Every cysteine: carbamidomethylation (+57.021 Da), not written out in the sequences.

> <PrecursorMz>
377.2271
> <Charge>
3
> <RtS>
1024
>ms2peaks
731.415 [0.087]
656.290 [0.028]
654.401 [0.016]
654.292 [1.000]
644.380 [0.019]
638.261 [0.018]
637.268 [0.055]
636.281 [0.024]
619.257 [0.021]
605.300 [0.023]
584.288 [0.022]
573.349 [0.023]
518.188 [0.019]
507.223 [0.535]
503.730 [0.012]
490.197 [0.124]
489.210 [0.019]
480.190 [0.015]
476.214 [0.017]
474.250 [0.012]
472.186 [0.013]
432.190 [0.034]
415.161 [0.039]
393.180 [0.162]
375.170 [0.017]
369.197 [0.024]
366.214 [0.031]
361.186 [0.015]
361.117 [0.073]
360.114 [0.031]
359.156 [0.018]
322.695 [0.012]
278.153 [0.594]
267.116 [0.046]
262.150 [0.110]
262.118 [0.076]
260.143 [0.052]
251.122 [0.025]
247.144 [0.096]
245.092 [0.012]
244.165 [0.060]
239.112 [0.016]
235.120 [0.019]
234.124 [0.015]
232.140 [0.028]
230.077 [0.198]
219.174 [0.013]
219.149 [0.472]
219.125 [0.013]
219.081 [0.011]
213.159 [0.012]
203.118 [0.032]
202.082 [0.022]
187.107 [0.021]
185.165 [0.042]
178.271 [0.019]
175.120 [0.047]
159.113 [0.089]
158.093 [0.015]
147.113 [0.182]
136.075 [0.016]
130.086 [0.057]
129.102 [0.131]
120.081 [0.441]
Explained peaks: 175.120 y1 +R | 573.349 y5 | 644.380 y6 +A | 322.695 y6²⁺ | 731.415 y7 +S | 366.214 y7²⁺ | 187.107 b2 +SV | 158.093 y1-NH3 | 159.113 a2
Plausible peptides: {"SVLVSAGNVKR": 0.90}
Mods: none
Formula: C48H88N16O15
Error: -1.8 ppm
Matched intensity: 6%
Backbone bonds with an ion: 5 of 10
Protein: Cytoplasmic dynein 1 heavy chain 1 (Dync1h1, Q9JHU4)

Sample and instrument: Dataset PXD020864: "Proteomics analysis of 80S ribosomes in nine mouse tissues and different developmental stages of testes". In terms of species, the sample is from Mus musculus. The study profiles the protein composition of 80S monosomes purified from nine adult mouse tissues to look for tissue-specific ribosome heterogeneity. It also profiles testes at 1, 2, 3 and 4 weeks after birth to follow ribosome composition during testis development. Recorded for this sample: material: brain; time: adult; extract: 80S ribosome (monosome) proteins. Proteins were proteolysed with trypsin. Fragmentation: HCD; instrument: Orbitrap Fusion Lumos.